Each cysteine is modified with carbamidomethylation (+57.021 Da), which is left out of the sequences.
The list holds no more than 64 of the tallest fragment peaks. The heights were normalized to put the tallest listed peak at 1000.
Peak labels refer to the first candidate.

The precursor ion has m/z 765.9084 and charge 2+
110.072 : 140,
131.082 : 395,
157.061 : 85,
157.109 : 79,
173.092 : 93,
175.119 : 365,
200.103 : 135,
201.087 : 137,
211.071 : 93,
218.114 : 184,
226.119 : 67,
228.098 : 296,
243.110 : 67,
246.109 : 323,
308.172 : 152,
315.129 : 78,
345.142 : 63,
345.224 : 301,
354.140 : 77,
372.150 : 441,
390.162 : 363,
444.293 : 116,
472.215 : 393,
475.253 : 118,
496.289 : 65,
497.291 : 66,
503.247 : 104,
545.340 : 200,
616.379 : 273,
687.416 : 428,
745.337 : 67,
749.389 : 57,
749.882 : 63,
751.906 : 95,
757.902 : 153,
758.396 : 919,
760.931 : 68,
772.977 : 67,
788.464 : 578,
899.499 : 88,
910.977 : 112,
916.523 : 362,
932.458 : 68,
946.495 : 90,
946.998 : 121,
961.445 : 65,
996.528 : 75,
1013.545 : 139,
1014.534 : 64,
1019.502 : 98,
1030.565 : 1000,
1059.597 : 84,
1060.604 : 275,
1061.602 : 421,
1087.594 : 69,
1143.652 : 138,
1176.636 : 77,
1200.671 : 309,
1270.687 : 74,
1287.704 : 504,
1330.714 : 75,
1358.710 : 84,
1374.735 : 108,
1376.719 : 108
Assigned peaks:
175.119  y(1) +R
1059.597  y(10)
472.215  b(4)
157.109  y(1)-H2O
496.289  y(4)-NH3
899.499  y(8)-H2O
First choice: RAEDAAFAVSPQIR (uncertain)
Precursor neutral mass: 1529.802 Da

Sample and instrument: The sample was prepared from Burkholderia sp. H5.7(2011). Experimental condition: strain: SRS-46; genome: SAMN08567954; material: cells; treatment: untreated (no uranium); dose: 0 µM uranium; time: 1 day; medium: 4 M medium with 0.04% yeast extract. The protease used was trypsin. MS/MS acquired on Q Exactive.